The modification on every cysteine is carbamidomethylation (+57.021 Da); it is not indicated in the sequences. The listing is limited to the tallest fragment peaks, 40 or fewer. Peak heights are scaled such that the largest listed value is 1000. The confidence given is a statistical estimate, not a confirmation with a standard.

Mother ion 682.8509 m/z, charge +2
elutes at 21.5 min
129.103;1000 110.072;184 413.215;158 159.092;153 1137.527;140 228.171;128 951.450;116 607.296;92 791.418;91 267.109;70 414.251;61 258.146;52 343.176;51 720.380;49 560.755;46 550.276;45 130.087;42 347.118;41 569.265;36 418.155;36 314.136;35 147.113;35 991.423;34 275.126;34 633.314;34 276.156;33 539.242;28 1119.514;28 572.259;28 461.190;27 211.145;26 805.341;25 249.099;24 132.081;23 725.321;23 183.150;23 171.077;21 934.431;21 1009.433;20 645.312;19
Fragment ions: 147.113 = y1; 276.156 = y2; 413.215 = y3; 550.276 = y4; 607.296 = y5; 720.380 = y6; 791.418 = y7; 951.450 = y8; 1137.527 = y9; 569.265 = y9++; 633.314 = y10++; 228.171 = b2; 414.251 = b3; 645.312 = b5; 129.103 = y1-H2O; 130.087 = y1-NH3; 258.146 = y2-H2O; 1119.514 = y9-H2O; 560.755 = y9-NH3++; 211.145 = b2-NH3; 249.099 = internal HE-H2O; 267.109 = internal HE; 275.126 = internal HH; 347.118 = internal WC; 418.155 = internal WCA; 461.190 = internal GHHE; 110.072 = immonium H; 159.092 = immonium W
Assignment: VKWCAIGHHEK (99%)
Modified residues: only the fixed ones
Calculated monoisotopic mass: 1363.6819 Da
Precursor mass error: +3.9 ppm
Share of listed intensity explained: 89%
Order not shown by the fragments: none

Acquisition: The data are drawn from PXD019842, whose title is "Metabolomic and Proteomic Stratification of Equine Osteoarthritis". The material is from Equus caballus. Sample details: material: synovial fluid; extract: native (no depletion). Proteins were cut into peptides with trypsin. MS instrument: Q Exactive.